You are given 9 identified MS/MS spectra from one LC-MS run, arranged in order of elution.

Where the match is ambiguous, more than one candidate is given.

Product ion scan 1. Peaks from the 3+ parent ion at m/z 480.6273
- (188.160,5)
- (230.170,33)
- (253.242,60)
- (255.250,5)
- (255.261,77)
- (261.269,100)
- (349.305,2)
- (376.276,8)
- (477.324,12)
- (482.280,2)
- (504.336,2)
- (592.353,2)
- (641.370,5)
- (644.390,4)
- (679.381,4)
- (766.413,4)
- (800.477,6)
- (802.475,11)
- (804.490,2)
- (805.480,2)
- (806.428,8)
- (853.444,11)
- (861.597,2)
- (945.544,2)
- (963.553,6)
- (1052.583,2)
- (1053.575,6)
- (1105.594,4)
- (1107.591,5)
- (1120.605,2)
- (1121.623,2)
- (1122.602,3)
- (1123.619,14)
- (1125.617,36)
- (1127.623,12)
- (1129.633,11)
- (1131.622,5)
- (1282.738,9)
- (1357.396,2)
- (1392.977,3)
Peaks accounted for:
376.276	y1 +K(tmt)
477.324	y2 +T
592.353	y3 +D
679.381	y4 +S
766.413	y5 +S
853.444	y6 +S
963.553	b5
482.280	b5^2
945.544	b5-H2O
230.170	intact tag
Best hit: (tmt)-K(tmt)SSSDTK(tmt)
Probability: 0.90
Elemental formula: C53[13C]12H113N12[15N]3O20
Cleavages seen: 6 of 6
Order not fixed by the main ion series: none

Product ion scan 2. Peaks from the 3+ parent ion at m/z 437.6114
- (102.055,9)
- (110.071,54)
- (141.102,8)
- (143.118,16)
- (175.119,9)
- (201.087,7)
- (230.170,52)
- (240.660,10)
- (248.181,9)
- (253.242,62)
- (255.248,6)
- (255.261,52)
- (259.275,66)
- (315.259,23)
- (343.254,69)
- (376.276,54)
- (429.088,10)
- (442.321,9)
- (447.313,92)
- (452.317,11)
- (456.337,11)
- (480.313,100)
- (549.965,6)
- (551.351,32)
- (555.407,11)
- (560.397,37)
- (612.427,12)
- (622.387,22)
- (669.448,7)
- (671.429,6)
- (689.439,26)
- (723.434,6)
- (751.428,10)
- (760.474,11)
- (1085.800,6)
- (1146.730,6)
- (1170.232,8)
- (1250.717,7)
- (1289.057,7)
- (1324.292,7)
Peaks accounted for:
376.276	y1 +K(tmt)
447.313	y2 +A
560.397	y3 +L
689.439	y4 +E
760.474	y5 +A
343.254	b1 +(tmt)-L
480.313	b2 +H
240.660	b2^2
551.351	b3 +A
622.387	b4 +A
751.428	b5 +E
671.429	y4-H2O
315.259	a1
452.317	a2
723.434	a5
201.087	int AE
102.055	immonium E
110.071	immonium H
230.170	intact tag
Best hit: (tmt)-LHAAELAK(tmt)
Probability: 0.99
Elemental formula: C54[13C]8H105N13[15N]2O15
Cleavages seen: 7 of 7
Taxon: Mytilus galloprovincialis
Order not fixed by the main ion series: none

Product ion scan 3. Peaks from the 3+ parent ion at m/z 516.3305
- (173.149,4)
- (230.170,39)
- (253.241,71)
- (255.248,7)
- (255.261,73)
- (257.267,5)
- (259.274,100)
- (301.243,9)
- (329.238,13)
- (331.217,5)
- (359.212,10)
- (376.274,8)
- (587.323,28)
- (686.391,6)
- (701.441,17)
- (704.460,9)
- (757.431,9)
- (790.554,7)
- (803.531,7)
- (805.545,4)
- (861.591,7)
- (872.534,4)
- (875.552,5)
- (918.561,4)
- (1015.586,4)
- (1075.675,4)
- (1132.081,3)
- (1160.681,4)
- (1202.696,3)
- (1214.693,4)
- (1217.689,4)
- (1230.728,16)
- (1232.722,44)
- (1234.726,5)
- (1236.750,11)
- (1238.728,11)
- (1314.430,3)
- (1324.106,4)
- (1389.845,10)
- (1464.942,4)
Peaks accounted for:
376.274	y1 +K(tmt)
790.554	y3 +GK(tmt)
861.591	y4 +A
359.212	b1 +(tmt)-E
587.323	b3 +ID
686.391	b4 +V
757.431	b5 +A
331.217	a1
230.170	intact tag
Best hit: (tmt)-EIDVAGK(tmt)K(tmt)
Probability: 0.90
Elemental formula: C61[13C]12H126N13[15N]3O19
Cleavages seen: 5 of 7
Taxon: Mytilus galloprovincialis
Order not fixed by the main ion series: I2-D3, G6-K7

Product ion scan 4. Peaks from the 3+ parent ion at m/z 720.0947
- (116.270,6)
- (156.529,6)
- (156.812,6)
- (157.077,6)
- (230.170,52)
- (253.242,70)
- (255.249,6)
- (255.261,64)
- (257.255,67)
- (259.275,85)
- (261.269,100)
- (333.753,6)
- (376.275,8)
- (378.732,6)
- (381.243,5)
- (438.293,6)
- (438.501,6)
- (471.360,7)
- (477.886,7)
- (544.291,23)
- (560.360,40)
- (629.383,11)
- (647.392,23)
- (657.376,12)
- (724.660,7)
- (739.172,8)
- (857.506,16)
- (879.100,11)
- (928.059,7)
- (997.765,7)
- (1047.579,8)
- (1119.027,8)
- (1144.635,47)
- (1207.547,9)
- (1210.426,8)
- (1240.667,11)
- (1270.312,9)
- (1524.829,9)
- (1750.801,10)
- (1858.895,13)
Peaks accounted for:
376.275	y1 +K(tmt)
560.360	y3 +PS
647.392	y4 +S
1047.579	y8
1144.635	y9 +P
544.291	b3 +(tmt)-DAQ
657.376	b4 +I
629.383	y4-H2O
230.170	intact tag
Best hit: (tmt)-DAQIK(tmt)PGTEISPSK(tmt)
Probability: 0.99
Elemental formula: C87[13C]12H167N20[15N]3O29
Cleavages seen: 7 of 13
Taxon: Mytilus galloprovincialis
Order not fixed by the main ion series: D1-Q3, G7-I10, P12-S13

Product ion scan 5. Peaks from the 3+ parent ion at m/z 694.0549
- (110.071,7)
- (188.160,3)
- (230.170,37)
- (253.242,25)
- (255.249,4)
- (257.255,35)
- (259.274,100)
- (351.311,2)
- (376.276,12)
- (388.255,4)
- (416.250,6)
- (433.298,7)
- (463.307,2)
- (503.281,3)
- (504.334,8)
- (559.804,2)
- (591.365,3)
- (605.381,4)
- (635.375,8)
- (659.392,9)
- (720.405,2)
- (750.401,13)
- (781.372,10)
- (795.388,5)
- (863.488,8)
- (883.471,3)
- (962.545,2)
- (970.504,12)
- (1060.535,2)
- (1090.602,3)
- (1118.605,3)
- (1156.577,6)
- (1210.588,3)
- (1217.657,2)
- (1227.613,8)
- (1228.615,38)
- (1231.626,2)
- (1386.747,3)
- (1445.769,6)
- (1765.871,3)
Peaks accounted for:
376.276	y1 +K(tmt)
433.298	y2 +G
504.334	y3 +A
635.375	y4 +M
750.401	y5 +D
863.488	y6 +I
962.545	y7 +V
1118.605	b6
559.804	b6^2
1217.657	b7 +V
1445.769	b9 +ID
1090.602	a6
230.170	intact tag
Best hit: (tmt)-K(tmt)EGNC(cam)AVIDMAGK(tmt)
Probability: 0.99
Elemental formula: C80[13C]12H157N20[15N]3O26S2
Cleavages seen: 7 of 12
Taxon: Mytilus galloprovincialis
Order not fixed by the main ion series: K1-A6

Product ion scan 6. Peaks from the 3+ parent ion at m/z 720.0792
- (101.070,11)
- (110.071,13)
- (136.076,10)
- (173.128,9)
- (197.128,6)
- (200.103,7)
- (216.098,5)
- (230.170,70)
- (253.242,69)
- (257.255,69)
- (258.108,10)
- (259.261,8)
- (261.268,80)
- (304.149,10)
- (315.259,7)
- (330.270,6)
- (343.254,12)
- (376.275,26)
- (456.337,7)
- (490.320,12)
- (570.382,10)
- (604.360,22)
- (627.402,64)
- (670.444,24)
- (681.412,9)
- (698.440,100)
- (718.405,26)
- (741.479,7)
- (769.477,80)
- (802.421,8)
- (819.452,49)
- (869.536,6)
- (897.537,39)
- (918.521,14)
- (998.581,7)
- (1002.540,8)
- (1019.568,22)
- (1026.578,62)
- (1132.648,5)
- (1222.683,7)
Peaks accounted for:
376.275	y1 +K(tmt)
490.320	y2 +N
604.360	y3 +N
718.405	y4 +N
819.452	y5 +T
918.521	y6 +V
1019.568	y7 +T
1132.648	y8 +I
343.254	b1 +(tmt)-I
456.337	b2 +I
570.382	b3 +N
627.402	b4 +G
698.440	b5 +A
769.477	b6 +A
897.537	b7 +Q
1026.578	b8 +E
802.421	y5-NH3
1002.540	y7-NH3
681.412	b5-NH3
315.259	a1
670.444	a5
741.479	a6
869.536	a7
998.581	a8
200.103	int AQ
216.098	int TN
258.108	int QE
101.070	immonium Q
230.170	intact tag
Best hit: (tmt)-IINGAAQEITVTNNNK(tmt)
Probability: 0.99
Elemental formula: C87[13C]8H162N24[15N]2O30
Cleavages seen: 15 of 15
Taxon: Mytilus galloprovincialis
Order not fixed by the main ion series: none

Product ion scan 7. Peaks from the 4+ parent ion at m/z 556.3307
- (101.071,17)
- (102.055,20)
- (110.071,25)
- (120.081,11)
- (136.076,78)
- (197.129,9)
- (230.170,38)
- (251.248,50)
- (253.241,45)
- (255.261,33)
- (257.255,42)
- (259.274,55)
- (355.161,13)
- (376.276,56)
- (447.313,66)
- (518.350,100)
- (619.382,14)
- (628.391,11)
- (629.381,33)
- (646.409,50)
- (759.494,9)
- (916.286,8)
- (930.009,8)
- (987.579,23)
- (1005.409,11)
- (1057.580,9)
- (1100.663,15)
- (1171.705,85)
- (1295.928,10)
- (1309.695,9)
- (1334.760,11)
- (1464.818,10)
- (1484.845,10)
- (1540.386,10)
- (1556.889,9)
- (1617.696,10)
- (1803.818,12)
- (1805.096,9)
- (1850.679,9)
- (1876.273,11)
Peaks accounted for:
376.276	y1 +K(tmt)
447.313	y2 +A
518.350	y3 +A
646.409	y4 +Q
759.494	y5 +L
987.579	b5
1100.663	b6 +L
1171.705	b7 +A
629.381	y4-NH3
101.071	immonium Q
102.055	immonium E
136.076	immonium Y
230.170	intact tag
Best hit: (tmt)-K(tmt)AEAELAYELQAAK(tmt)
Probability: 0.99
Elemental formula: C92[13C]12H171N20[15N]3O29
Cleavages seen: 8 of 13
Order not fixed by the main ion series: K1-E5, Y8-E9

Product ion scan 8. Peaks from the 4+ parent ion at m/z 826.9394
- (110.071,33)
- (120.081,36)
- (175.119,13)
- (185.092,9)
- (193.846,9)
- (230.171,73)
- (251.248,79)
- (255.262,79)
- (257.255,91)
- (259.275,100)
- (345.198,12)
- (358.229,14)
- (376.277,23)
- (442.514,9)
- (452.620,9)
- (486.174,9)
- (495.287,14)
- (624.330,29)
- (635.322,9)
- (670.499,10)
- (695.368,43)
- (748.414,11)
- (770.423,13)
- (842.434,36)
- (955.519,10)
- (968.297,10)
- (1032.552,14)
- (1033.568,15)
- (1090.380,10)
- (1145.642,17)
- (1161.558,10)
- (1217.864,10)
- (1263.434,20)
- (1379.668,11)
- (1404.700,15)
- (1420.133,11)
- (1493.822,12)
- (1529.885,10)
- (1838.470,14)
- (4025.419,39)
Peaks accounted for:
175.119	y1 +R
635.322	y5
748.414	y6 +L
1032.552	y9 +NAV
1145.642	y10 +I
358.229	b1 +(tmt)-Q
495.287	b2 +H
624.330	b3 +E
695.368	b4 +A
842.434	b5 +F
955.519	b6 +I
110.071	immonium H
120.081	immonium F
230.171	intact tag
Best hit: (tmt)-QHEAFITTTDANDEK(tmt)INAVLQFANR
Probability: 0.90
Elemental formula: C139[13C]8H232N38[15N]2O46
Cleavages seen: 11 of 24
Taxon: Mytilus galloprovincialis
Order not fixed by the main ion series: T7-K15, N17-V19, Q21-N24

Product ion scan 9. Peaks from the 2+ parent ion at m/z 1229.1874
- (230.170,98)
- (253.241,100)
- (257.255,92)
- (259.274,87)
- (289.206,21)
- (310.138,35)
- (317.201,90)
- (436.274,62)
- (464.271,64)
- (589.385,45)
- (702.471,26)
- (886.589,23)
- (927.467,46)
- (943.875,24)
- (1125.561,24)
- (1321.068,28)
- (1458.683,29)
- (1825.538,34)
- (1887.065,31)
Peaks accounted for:
589.385	y3 +VNK(tmt)
702.471	y4 +L
886.589	y6 +AL
317.201	b1 +(tmt)-S
464.271	b2 +F
927.467	b7
1458.683	b12
289.206	a1
436.274	a2
310.138	int PPD
230.170	intact tag
Best hit: (tmt)-SFPGPPDVSESEIALLVNK(tmt)
Probability: 0.90
Elemental formula: C106[13C]8H183N23[15N]2O34
Cleavages seen: 7 of 18
Taxon: Mytilus galloprovincialis
Order not fixed by the main ion series: P3-D7, V8-E12, A14-L15, V17-K19

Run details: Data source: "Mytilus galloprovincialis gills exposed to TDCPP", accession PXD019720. The sample was obtained from Mytilus galloprovincialis. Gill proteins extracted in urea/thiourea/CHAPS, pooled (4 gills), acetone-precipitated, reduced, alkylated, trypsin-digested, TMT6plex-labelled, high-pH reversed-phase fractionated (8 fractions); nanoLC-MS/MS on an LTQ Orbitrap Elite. The sample: run type: fraction series; material: gills; mixed conditions: control, solvent control (acetone) and TDCPP 10 µg/L at 7 and 28 days; extract: high pH reversed-phase peptide fraction; fraction: fraction 5. Protein digestion was performed with trypsin. Spectra were acquired on LTQ Orbitrap Elite.